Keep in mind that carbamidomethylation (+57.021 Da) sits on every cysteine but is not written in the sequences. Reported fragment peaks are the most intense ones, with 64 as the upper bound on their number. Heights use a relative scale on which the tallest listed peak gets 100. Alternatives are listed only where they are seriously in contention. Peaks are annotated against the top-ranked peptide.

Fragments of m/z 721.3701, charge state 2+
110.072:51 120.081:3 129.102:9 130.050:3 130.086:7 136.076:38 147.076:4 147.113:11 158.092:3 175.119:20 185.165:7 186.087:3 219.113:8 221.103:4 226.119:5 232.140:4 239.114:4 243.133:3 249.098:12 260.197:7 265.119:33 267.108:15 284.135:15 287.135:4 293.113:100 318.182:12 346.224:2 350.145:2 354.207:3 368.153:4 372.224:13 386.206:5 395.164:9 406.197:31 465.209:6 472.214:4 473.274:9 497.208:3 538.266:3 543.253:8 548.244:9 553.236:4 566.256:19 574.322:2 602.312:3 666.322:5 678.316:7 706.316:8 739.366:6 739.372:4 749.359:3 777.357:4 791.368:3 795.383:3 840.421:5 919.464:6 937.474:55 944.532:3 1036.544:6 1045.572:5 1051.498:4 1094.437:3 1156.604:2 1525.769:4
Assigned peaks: [(293.11, "b2"), (937.47, "y8"), (110.07, "immonium H"), (136.08, "immonium Y"), (265.12, "a2"), (406.20, "b3"), (566.26, "internal-PTHET"), (267.11, "internal-HE"), (372.22, "y3"), (249.10, "internal-HE-18"), (147.11, "y1"), (129.10, "y1-18"), (473.27, "y4"), (130.09, "y1-17"), (1036.54, "y9"), (919.46, "y8-18"), (465.21, "internal-PTHE"), (840.42, "b7"), (226.12, "internal-PQ"), (739.37, "y6"), (239.11, "internal-TH"), (221.10, "internal-TH-18"), (602.31, "b5"), (243.13, "internal-EL"), (574.32, "a5")]
Rank 1: YELVPTHETPQK (very strong)
Molecular formula: C65H100N16O21 | Intensity explained: 68% | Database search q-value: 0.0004

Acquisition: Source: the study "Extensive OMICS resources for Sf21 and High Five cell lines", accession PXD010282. The study covers Spodoptera frugiperda and Trichoplusia ni. Sample conditions: strain: Sf21; material: cells; extract: tryptic peptides, high pH reversed-phase prefractionated; method: MaxQuant Andromeda peak list, HCD FTMS. Digest: trypsin. Peaks come from MaxQuant's processed lists, in which most multiply charged fragments are given as 1+.